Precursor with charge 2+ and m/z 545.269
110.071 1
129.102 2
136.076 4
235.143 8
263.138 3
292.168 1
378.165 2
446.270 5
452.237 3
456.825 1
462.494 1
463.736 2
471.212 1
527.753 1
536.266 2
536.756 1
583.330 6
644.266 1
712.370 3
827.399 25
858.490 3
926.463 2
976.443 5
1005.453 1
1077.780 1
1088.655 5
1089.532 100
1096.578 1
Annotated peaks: precursor at 1089.532, y7 at 827.399, a2 at 235.143, y5 at 583.330, y4 at 446.270, immonium Y at 136.076, int. HGTR at 452.237, y6 at 712.370, b2 at 263.138, y8(2+) at 463.736, y8 at 926.463, precursor-18(2+) at 536.266, b3 at 378.165, precursor-17(2+) at 536.756, y5(2+) at 292.168, b5 at 644.266, b8-17(2+) at 471.212, immonium H at 110.071
Ranking:
1) YVDEHGTRL	99%
Explained intensity: 89% | From protein: Proteasome subunit beta type-8 (PSMB8, P28062) | Residues: 185-193 | Organism: Homo sapiens | Observed mass: 1088.523 Da

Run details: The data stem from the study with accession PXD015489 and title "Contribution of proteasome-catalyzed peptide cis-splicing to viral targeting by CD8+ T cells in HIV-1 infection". The sample derives from Homo sapiens. Experimental condition: strain: C8166; material: T cell line cells; treatment: HIV-1 IIIB infection; extract: HLA class I-bound peptides (W6/32 immunoprecipitation). Data were acquired on peptides that had not been treated with a protease. Instrument | Orbitrap Fusion Lumos.